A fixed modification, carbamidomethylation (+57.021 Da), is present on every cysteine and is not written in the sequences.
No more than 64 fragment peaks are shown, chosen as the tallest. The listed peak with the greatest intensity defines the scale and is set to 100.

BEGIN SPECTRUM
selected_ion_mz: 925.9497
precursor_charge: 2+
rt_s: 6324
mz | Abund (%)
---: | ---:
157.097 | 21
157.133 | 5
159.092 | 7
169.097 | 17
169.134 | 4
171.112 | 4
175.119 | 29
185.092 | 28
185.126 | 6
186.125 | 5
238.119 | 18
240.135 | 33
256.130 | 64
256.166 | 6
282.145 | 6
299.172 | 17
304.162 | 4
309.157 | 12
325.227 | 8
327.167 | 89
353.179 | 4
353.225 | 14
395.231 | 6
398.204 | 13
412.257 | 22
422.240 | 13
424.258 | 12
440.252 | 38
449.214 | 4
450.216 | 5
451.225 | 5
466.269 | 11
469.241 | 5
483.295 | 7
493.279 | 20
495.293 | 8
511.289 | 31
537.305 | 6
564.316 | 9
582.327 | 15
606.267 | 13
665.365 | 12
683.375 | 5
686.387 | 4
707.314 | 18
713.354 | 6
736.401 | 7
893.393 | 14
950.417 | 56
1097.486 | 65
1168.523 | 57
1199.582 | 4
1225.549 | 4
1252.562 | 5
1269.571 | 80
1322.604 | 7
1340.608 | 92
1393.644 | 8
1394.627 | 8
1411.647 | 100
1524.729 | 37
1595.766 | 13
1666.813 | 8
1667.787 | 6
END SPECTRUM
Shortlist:
1. SPAALAATAFGWTGNMER (confidence 99%)
PTMs: none; Elemental formula: C81H123N23O25S; Share of listed intensity explained: 89%; Protein: Endoplasmin-like protein (101743498, H9U396); Residues: 645-662; Stretches of unproven order: S1-P2, G14-M16
Assigned peaks: 157.097: a2, 159.092: immonium W, 169.097: PA internal, 175.119: y1, 185.092: b2, 238.119: b3-H2O, 240.135: PAA internal, 256.130: b3, 256.166: AAL internal, 299.172: a4, 304.162: y2, 309.157: b4-H2O, 327.167: b4, 412.257: a5, 422.240: b5-H2O, 424.258: PAALA internal, 440.252: b5, 483.295: a6, 493.279: b6-H2O, 495.293: PAALAA internal, 511.289: b6, 564.316: b7-H2O, 582.327: b7, 606.267: y5, 665.365: b8-H2O, 683.375: b8, 707.314: y6, 736.401: b9-H2O, 893.393: y7, 950.417: y8, 1097.486: y9, 1168.523: y10, 1269.571: y11, 1322.604: y12-H2O, 1340.608: y12, 1393.644: y13-H2O, 1394.627: y13-NH3, 1411.647: y13, 1524.729: y14, 1595.766: y15, 1666.813: y16

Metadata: The sample analysed here came from Bombyx mori. Enzymatic digestion was performed using trypsin. Instrument and fragmentation method: Orbitrap Exploris 480, HCD.